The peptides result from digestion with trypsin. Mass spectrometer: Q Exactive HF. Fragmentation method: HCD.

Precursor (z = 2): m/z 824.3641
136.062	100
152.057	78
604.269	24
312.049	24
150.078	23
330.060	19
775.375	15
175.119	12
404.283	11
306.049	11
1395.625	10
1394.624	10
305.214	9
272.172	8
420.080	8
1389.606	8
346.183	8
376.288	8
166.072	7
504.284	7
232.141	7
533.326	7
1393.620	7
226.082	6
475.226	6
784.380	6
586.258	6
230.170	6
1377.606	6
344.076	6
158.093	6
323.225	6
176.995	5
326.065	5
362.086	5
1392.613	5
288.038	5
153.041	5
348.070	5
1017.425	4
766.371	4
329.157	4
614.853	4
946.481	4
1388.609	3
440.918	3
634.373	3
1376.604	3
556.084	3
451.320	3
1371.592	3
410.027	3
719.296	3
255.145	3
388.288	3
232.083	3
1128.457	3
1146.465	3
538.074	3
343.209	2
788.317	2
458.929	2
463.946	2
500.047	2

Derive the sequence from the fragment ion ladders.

The uncharged mass of the precursor at m/z 824.3641 (2+) is 1646.714 Da.

y fragments, read from the C-terminus, starting with one water and one proton (19.018):
y1 175.119: +156.101 = R
y2 232.141: +57.022 = G
y3 346.183: +114.042 = N
y4 475.226: +129.043 = E
y5 604.269: +129.043 = E
y6 719.296: +115.027 = D
Subtracting the last y ion from MH+: 928.42 = residues left unassigned

b ladder, read from the N-terminal end, beginning with a proton (1.007):
b1 404.283: +403.276 = V with the terminal +304.21
b2 533.326: +129.043 = E
b3 634.373: +101.047 = T

Between the cleavages of b 634.373 and y 719.296, by the precursor mass: 295.06 = residues left unassigned

From these steps alone: [+304.2071]-VET(295.06 Da)DEENGR.

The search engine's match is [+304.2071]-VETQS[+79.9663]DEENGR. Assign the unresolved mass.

295.06 = QS[+79.9663] (calculated 295.057)
Its calculated mass is 1646.711 Da, and the precursor gives 1646.714.

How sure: very strong
Ion assignments: y1 = 175.119; y2 = 232.141; y3 = 346.183; y4 = 475.226; y5 = 604.269; y6 = 719.296; b1 = 404.283; b2 = 533.326; b3 = 634.373; y1-NH3 = 158.093; y3-NH3 = 329.157; y5-H2O = 586.258; y7-H3PO4 = 788.317; y9-H3PO4 = 1017.425; y10-H3PO4 = 1146.465; b6-H3PO4 = 946.481; a1 = 376.288; parent-H3PO4++ = 775.375; whole tag = 305.214